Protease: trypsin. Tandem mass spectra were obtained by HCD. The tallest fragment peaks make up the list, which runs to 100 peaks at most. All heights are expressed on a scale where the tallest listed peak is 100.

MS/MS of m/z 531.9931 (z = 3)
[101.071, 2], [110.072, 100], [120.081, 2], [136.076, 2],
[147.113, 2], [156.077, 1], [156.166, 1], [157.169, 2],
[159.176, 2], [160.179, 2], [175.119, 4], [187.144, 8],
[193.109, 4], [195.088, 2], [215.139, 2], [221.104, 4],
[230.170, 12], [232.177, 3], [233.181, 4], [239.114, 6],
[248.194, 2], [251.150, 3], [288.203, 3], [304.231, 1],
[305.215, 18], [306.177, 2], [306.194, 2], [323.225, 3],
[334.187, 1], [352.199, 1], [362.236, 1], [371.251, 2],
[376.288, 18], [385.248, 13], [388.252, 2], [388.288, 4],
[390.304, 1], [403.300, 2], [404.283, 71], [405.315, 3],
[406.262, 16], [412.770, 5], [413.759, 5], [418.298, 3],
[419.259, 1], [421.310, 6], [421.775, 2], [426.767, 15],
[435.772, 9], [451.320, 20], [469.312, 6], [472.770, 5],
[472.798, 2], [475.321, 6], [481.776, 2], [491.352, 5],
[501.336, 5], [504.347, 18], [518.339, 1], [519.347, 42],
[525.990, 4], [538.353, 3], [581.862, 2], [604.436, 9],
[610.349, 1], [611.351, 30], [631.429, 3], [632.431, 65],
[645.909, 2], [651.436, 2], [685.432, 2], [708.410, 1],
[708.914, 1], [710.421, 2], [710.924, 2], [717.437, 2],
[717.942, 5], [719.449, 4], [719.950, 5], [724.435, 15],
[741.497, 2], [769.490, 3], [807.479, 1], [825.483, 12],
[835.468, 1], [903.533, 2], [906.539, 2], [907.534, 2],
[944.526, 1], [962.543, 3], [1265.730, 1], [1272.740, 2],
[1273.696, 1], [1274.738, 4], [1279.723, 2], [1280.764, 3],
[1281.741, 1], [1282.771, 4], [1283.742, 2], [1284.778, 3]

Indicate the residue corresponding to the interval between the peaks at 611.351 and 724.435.
gap=113.084; residue=leucine or isoleucine (L/I); residue mass=113.084

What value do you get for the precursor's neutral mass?
1592.957 Da; that is (m/z − 1.00728) times 3.

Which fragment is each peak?
- y1 +K[TMTpro], 451.320
- y2 +C[Carbamidomethyl], 611.351
- y2++, 306.177
- y3 +L, 724.435
- y4 +T, 825.483
- y5 +H, 962.543
- y5++, 481.776
- b1 +[TMTpro]-T, 406.262
- b2 +L, 519.347
- b3 +L, 632.431
- b4 +H, 769.490
- b4++, 385.248
- b5++ +T, 435.772
- y4-H2O, 807.479
- y5-H2O, 944.526
- y5-H2O++, 472.770
- b2-H2O, 501.336
- b5-H2O++, 426.767
- a2, 491.352
- a3, 604.436
- a4, 741.497
- parent-H2O+++, 525.990
- internal TL-CO, 187.144
- internal TL, 215.139
- internal HT-H2O, 221.104
- internal HT, 239.114
- internal LH, 251.150
- internal LHT-H2O, 334.187
- internal LHT, 352.199
- imm H, 110.072
- whole tag, 305.215

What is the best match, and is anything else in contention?
[TMTpro]-TLLHTLC[Carbamidomethyl]K[TMTpro] (99%)

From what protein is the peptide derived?
Cytoskeleton-associated protein 5 (CKAP5, Q14008, Homo sapiens), residues 1762 to 1769.